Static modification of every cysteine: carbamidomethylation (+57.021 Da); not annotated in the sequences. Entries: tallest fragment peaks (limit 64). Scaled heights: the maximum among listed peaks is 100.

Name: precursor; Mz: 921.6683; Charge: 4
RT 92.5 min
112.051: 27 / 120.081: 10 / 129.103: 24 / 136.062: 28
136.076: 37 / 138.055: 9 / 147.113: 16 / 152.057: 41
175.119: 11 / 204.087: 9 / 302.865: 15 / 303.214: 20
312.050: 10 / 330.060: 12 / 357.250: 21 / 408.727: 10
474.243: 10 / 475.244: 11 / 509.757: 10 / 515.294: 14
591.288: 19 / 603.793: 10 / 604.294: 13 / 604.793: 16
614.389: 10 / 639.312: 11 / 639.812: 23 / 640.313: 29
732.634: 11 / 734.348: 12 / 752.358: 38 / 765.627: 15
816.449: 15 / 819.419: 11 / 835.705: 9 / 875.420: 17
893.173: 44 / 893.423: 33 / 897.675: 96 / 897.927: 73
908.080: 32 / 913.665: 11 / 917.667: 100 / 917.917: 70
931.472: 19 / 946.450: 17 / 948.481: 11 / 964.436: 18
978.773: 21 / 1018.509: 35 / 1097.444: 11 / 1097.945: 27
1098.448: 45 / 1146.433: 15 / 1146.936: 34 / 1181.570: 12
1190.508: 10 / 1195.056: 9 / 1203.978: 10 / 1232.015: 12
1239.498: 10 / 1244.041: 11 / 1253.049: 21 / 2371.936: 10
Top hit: CEENSVSPIGCNSSDPADFEPIPSFSGFPLDSPK
Confidence: long shot, 25%
Not ruled out: TQEQEQSYSSGDSDVSRCSSPHSVLGKDEQINK via the M+1 peak, long shot, 15%
Neutral mass: 3682.644 Da
Assigned peaks (best match):
112.051: 27 [?] / 120.081: 10 [imm F] / 129.103: 24 [?] / 136.062: 28 [?]
136.076: 37 [?] / 138.055: 9 [?] / 147.113: 16 [y1+] / 152.057: 41 [?]
175.119: 11 [?] / 204.087: 9 [?] / 302.865: 15 [?] / 303.214: 20 [?]
312.050: 10 [?] / 330.060: 12 [?] / 357.250: 21 [?] / 408.727: 10 [?]
474.243: 10 [y9++] / 475.244: 11 [?] / 509.757: 10 [?] / 515.294: 14 [?]
591.288: 19 [y11++] / 603.793: 10 [?] / 604.294: 13 [?] / 604.793: 16 [?]
614.389: 10 [?] / 639.312: 11 [?] / 639.812: 23 [y12++] / 640.313: 29 [y12++ iso1]
732.634: 11 [?] / 734.348: 12 [?] / 752.358: 38 [?] / 765.627: 15 [?]
816.449: 15 [?] / 819.419: 11 [?] / 835.705: 9 [?] / 875.420: 17 [?]
893.173: 44 [?] / 893.423: 33 [?] / 897.675: 96 [?] / 897.927: 73 [?]
908.080: 32 [?] / 913.665: 11 [?] / 917.667: 100 [?] / 917.917: 70 [?]
931.472: 19 [?] / 946.450: 17 [?] / 948.481: 11 [?] / 964.436: 18 [?]
978.773: 21 [?] / 1018.509: 35 [?] / 1097.444: 11 [?] / 1097.945: 27 [?]
1098.448: 45 [?] / 1146.433: 15 [?] / 1146.936: 34 [?] / 1181.570: 12 [y11+]
1190.508: 10 [?] / 1195.056: 9 [?] / 1203.978: 10 [?] / 1232.015: 12 [?]
1239.498: 10 [?] / 1244.041: 11 [?] / 1253.049: 21 [?] / 2371.936: 10 [?]

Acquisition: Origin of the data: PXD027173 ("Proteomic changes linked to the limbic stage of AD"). Derived from Homo sapiens. Sample conditions: material: brain tissue, entorhinal cortex; clinical group: Alzheimer's disease (Braak stage III-IV); extract: Fe(III)-IMAC phosphopeptide enrichment. The enzyme used for digestion was trypsin. The fragmentation method was HCD, and the measurements were made on Q Exactive HF.